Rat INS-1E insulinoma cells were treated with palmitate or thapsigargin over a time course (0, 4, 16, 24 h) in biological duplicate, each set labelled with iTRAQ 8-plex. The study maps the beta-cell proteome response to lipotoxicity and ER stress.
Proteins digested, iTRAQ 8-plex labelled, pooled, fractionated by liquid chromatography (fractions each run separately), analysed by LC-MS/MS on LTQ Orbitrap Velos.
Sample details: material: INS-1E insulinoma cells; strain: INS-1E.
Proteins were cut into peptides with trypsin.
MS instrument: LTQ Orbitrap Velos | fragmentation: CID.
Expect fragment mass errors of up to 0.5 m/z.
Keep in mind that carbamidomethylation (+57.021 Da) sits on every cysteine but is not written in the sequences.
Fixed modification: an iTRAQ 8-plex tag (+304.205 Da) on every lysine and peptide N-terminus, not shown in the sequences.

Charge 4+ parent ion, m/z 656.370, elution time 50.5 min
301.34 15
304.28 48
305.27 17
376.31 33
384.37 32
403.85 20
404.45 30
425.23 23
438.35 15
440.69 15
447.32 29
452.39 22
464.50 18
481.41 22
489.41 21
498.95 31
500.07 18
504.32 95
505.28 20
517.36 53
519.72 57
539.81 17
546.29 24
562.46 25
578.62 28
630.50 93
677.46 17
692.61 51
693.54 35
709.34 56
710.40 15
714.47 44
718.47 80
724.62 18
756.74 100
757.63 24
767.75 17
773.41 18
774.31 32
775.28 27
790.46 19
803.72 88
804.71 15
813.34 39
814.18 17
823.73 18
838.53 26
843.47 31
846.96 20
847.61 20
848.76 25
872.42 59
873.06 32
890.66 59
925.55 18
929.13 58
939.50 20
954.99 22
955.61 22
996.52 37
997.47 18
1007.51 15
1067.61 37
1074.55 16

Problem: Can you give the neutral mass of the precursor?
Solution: Neutral mass: 2621.451 Da; formula: (m/z − 1.00728) × 4.

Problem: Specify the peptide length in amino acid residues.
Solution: 19 residues in total.

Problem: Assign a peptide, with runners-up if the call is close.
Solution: AAGPLESSGIEEVTQLKER
Chance of being right: 0.99

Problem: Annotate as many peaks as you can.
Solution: y2 (304.28); y5 2+ (489.41); y6 2+ (539.81); y9 2+ (718.47); y10 3+ (517.36); y11 2+ (803.72); y12 2+ (846.96); y13 2+ (890.66); y14 2+ (954.99); b1 (376.31); b2 (447.32); b3 (504.32); b5 (714.47); b6 (843.47); b9 (1074.55); b14 2+ (823.73); b3 M+1 (505.28)

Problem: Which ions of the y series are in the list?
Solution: y2, y5, y6, y9, y10, y11, y12, y13 and y14.

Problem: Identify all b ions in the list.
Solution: b1, b2, b3, b5, b6, b9 and b14.